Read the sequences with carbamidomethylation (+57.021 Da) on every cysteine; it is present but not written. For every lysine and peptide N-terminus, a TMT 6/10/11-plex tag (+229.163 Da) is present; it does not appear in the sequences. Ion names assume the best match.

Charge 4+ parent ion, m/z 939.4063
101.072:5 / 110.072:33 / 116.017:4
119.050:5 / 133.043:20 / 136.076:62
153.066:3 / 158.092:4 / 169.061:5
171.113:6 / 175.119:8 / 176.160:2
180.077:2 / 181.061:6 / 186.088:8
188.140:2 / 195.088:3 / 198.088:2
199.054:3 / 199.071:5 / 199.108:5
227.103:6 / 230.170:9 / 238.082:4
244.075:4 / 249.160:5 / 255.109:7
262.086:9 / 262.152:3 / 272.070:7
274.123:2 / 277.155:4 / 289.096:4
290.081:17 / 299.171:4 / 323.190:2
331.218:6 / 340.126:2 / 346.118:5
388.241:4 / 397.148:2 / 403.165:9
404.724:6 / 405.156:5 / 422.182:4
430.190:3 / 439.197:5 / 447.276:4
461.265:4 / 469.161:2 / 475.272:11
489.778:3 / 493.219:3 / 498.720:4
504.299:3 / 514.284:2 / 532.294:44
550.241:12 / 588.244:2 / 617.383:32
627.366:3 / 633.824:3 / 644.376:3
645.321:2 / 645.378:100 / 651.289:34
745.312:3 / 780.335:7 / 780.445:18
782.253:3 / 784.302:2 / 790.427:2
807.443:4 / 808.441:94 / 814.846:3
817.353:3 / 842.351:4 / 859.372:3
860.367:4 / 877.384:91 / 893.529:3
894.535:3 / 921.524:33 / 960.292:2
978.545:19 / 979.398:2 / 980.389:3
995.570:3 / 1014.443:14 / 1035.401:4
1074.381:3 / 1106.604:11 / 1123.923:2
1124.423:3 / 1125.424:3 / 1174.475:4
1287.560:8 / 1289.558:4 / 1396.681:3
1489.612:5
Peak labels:
- 175.119: y1
- 262.152: y2
- 422.182: y3
- 493.219: y4
- 550.241: y5
- 651.289: y6
- 780.335: y7
- 877.384: y8
- 439.197: y8^2
- 1014.443: y9
- 1174.475: y10
- 1287.560: y11
- 1489.612: y13
- 745.312: y13^2
- 842.351: y15^2
- 979.398: y17^2
- 1123.923: y19^2
- 331.218: b1
- 388.241: b2
- 475.272: b3
- 532.294: b4
- 645.378: b5
- 808.441: b6
- 921.524: b7
- 978.545: b8
- 1106.604: b9
- 158.092: y1-17
- 405.156: y3-17
- 859.372: y8-18
- 430.190: y8-18^2
- 498.720: y9-18^2
- 1035.401: y18-17^2
- 514.284: b4-18
- 627.366: b5-18
- 790.427: b6-18
- 447.276: a3
- 504.299: a4
- 617.383: a5
- 780.445: a6
- 893.529: a7
- 171.113: internal GL
- 186.088: internal GQ
- 195.088: internal GH
- 199.108: internal PE-28
- 227.103: internal PE
- 249.160: internal LY-28
- 262.086: internal CE-28
- 272.070: internal CE-18
- 274.123: internal LC
- 277.155: internal LY
- 289.096: internal QC
- 290.081: internal CE
- 299.171: internal LGQ
- 340.126: internal HSD
- 346.118: internal GQC
- 397.148: internal GHSD
- 403.165: internal CEL
- 469.161: internal CNGH
- 101.072: immonium Q
- 110.072: immonium H
- 133.043: immonium C(cam)
- 136.076: immonium Y
- 230.170: whole tag
- 894.535: a7 M+1
- 1124.423: y19^2 M+1
Peptide: TGSGLYLGQCELCECNGHSDLCHPETGACSR - 99%
Modified residues: only the fixed ones; Calculated mass: 3753.5901 Da; Mass error: +1.6 ppm; Cleavages seen: 24 of 30; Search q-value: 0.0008; Order not shown by the fragments: C10-L12, C13-E14, C15-N16, G17-H18, S19-D20

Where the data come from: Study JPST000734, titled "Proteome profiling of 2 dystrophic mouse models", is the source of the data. The biological material was derived from Mus musculus. Conditions of this sample: strain: C57BL/6 background; material: tibialis anterior muscle; health: mixed: healthy and Duchenne muscular dystrophy models; time: 16 weeks of age; multiplexed genotypes: wild type, mdx, mdx52 (3 mice each); fraction: IEF fraction 70. Proteins were digested with trypsin. Peptides were fragmented with HCD and the spectra were recorded on Q Exactive.